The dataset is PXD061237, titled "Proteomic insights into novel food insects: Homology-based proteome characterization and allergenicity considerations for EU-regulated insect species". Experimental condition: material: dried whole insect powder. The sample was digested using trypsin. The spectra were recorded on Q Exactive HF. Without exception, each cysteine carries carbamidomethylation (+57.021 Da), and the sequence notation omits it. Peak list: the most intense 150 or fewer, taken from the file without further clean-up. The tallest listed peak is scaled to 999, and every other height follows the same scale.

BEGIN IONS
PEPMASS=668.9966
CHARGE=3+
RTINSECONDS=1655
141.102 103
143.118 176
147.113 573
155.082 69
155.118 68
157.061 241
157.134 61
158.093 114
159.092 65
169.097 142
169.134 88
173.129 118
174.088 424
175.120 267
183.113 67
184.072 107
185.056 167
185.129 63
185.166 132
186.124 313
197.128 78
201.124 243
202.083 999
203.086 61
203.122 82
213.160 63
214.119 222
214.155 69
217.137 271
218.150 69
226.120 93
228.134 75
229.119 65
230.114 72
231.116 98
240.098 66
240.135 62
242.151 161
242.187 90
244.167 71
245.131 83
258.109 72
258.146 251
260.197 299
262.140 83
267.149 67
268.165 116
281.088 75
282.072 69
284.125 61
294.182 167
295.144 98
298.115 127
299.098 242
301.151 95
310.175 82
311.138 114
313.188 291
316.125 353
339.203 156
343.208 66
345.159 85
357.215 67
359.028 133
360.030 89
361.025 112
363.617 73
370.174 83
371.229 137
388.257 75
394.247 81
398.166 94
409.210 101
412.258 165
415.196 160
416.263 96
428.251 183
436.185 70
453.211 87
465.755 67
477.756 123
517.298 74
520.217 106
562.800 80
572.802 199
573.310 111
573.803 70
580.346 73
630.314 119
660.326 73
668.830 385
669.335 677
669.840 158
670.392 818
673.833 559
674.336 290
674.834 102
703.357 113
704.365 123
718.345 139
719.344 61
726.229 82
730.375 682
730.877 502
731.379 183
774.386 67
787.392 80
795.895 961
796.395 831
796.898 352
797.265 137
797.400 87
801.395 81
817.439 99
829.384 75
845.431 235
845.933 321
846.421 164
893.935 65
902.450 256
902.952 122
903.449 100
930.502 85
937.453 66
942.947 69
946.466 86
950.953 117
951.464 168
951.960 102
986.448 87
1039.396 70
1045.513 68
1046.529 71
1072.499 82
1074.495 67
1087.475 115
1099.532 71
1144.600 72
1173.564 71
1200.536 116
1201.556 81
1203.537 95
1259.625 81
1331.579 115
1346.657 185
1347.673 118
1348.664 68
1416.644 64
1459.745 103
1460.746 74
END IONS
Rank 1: NSNVMLSDVDREQEQLK
Probability: 99%
Formula: C81H137N25O32S; Calculated monoisotopic mass: 2003.9582 Da; Intensity explained: 54%; Protein: Pro-phenoloxidase 2 (PPO2, C0LV92); Protein positions: 291-307; Neutral mass: 2003.968 Da
Explained peaks:
y1 +K: 147.11
y2 +L: 260.20
y3 +Q: 388.26
y4 +E: 517.30
y7 +REQ: 930.50
y7^2: 465.76
y9 +VD: 1144.60
y9^2: 572.80
y10 +D: 1259.63
y10^2: 630.31
y11 +S: 1346.66
y11^2: 673.83
y12 +L: 1459.75
y12^2: 730.38
y13^2 +M: 795.90
y14^2 +V: 845.43
y15^2 +N: 902.45
b2 +NS: 202.08
b3 +N: 316.13
b4 +V: 415.20
y2-H2O: 242.19
y3-NH3: 371.23
y15-NH3^2: 893.94
y16-NH3^2: 937.45
b2-H2O: 184.07
b2-NH3: 185.06
b3-H2O: 298.12
b3-NH3: 299.10
b4-NH3: 398.17
a2: 174.09
internal-LS-CO: 173.13
internal-LS-H2O: 183.11
internal-NV-CO: 186.12
internal-LS: 201.12
internal-VM-CO: 203.12
internal-NV: 214.12
internal-QL-CO: 214.16
internal-ML-CO: 217.14
internal-EQ-CO: 230.11
internal-VM: 231.12
internal-EQ-H2O: 240.10
internal-QL: 242.15
internal-ML: 245.13
internal-EQ: 258.11
internal-SNV: 301.15
internal-NVM: 345.16
b2+i: 203.09
y11^2+i: 674.34
y11^2+2i: 674.83
y12^2+i: 730.88
y12^2+2i: 731.38
y13^2+i: 796.40
y13^2+2i: 796.90
y13^2+3i: 797.40
y14^2+i: 845.93
y15^2+i: 902.95
y15^2+2i: 903.45
y12+i: 1460.75